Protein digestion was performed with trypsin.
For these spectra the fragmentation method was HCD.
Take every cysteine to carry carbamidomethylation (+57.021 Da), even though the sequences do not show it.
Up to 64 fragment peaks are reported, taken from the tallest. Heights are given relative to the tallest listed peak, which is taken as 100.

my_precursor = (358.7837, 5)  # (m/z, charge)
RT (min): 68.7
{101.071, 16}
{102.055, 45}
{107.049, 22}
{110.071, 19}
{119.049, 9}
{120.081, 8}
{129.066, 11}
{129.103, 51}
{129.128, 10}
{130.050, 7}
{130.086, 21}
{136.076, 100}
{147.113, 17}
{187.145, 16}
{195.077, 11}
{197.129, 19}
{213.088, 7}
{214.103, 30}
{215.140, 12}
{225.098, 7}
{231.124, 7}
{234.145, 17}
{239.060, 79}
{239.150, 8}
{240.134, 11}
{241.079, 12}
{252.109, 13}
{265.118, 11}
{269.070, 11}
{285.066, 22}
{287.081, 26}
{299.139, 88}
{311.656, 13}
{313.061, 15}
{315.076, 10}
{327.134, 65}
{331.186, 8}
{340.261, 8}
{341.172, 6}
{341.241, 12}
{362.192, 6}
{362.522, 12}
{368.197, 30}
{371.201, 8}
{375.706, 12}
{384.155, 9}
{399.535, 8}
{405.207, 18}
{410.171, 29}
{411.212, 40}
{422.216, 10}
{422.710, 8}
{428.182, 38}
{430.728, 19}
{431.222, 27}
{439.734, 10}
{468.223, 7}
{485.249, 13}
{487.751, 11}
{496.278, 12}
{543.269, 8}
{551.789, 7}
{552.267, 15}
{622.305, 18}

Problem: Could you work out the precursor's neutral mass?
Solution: Subtract 1.00728 from the m/z and multiply the result by 5: 1788.882 Da.

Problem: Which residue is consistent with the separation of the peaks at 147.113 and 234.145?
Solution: Delta = 87.032; match: serine (S) (residue mass 87.032).

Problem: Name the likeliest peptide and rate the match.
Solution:
#1 YYTLEEIQKHNHSK - 0.99

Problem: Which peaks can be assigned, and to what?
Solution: 147.113 is y1; 234.145 is y2; 371.201 is y3; 485.249 is y4; 622.305 is y5; 311.656 is y5 2+; 375.706 is y6 2+; 439.734 is y7 2+; 496.278 is y8 2+; 331.186 is y8 3+; 327.134 is b2; 428.182 is b3; 129.103 is y1-H2O; 130.086 is y1-NH3; 468.223 is y4-NH3; 430.728 is y7-H2O 2+; 431.222 is y7-NH3 2+; 551.789 is y9-H2O 2+; 410.171 is b3-H2O; 299.139 is a2; 187.145 is int(TL-CO); 197.129 is int(TL-H2O); 215.140 is int(TL); 225.098 is int(HS); 252.109 is int(HN); 265.118 is int(YT); 101.071 is immonium Q; 102.055 is immonium E; 110.071 is immonium H; 136.076 is immonium Y

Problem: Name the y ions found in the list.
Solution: y1, y2, y3, y4, y5, y6, y7 and y8.